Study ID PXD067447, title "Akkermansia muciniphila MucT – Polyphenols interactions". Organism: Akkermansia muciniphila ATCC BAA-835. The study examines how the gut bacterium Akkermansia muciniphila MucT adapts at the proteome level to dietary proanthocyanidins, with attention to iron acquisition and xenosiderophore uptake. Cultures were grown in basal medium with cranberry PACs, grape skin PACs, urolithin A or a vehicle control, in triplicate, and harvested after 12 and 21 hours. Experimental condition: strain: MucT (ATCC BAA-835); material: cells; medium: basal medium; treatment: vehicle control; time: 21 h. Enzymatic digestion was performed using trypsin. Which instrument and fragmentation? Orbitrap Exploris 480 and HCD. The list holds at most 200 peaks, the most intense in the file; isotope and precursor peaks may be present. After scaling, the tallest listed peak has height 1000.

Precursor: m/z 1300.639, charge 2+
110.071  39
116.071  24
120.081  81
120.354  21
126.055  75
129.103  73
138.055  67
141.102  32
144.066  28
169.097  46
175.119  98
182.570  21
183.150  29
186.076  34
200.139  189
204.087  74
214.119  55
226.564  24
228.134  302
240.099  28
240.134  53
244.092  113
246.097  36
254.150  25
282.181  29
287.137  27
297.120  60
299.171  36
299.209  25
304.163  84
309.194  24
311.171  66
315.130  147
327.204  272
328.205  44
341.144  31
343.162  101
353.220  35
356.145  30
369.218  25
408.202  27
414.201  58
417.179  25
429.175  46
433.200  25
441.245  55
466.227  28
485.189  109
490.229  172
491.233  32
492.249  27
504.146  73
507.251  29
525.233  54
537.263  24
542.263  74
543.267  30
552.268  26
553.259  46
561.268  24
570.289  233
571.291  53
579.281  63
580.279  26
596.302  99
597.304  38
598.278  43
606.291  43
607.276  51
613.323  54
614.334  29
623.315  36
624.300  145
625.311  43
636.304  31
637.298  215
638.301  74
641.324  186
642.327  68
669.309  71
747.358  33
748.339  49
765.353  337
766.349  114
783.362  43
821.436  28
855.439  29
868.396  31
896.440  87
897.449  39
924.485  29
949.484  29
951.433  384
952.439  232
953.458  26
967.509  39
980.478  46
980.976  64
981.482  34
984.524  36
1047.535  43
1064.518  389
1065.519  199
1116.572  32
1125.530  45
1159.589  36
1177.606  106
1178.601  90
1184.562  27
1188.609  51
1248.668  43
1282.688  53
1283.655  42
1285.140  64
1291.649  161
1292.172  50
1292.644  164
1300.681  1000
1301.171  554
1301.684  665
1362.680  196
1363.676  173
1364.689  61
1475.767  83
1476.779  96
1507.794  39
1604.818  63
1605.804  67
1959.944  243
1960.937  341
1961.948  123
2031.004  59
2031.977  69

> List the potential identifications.
NLVNEAPEEEIANILWQFGEER, probability 99%

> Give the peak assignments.
175.119 → y1 +R
304.163 → y2 +E
433.200 → y3 +E
490.229 → y4 +G
637.298 → y5 +F
765.353 → y6 +Q
951.433 → y7 +W
1064.518 → y8 +L
1177.606 → y9 +I
1291.649 → y10 +N
1362.680 → y11 +A
1475.767 → y12 +I
1604.818 → y13 +E
1959.944 → y16 +PEE
980.478 → y16++
2031.004 → y17 +A
228.134 → b2 +NL
327.204 → b3 +V
441.245 → b4 +N
570.289 → b5 +E
641.324 → b6 +A
287.137 → y2-NH3
748.339 → y6-NH3
1159.589 → y9-H2O
309.194 → b3-H2O
553.259 → b5-NH3
623.315 → b6-H2O
624.300 → b6-NH3
200.139 → a2
299.209 → a3
141.102 → int. AP-CO
169.097 → int. AP
214.119 → int. VN
244.092 → int. NE
297.120 → int. NEA-H2O
299.171 → int. IAN
315.130 → int. NEA
343.162 → int. VNE
356.145 → int. PEE
414.201 → int. VNEA
485.189 → int. PEEE
669.309 → int. PEEEIA
120.081 → immonium F
328.205 → b3 M+1
491.233 → y4 M+1
571.291 → b5 M+1
638.301 → y5 M+1
642.327 → b6 M+1
766.349 → y6 M+1
952.439 → y7 M+1
980.976 → y16++ M+1
981.482 → y16++ M+2
1065.519 → y8 M+1
1178.601 → y9 M+1
1292.644 → y10 M+1
1363.676 → y11 M+1
1364.689 → y11 M+2
1476.779 → y12 M+1
1960.937 → y16 M+1
1961.948 → y16 M+2

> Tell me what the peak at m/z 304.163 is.
The signal at m/z 304.163 corresponds to y2, namely the last 2 residues (ER), charge 1+.

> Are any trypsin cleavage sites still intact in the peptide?
No.

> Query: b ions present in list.
b2, b3, b4, b5 and b6.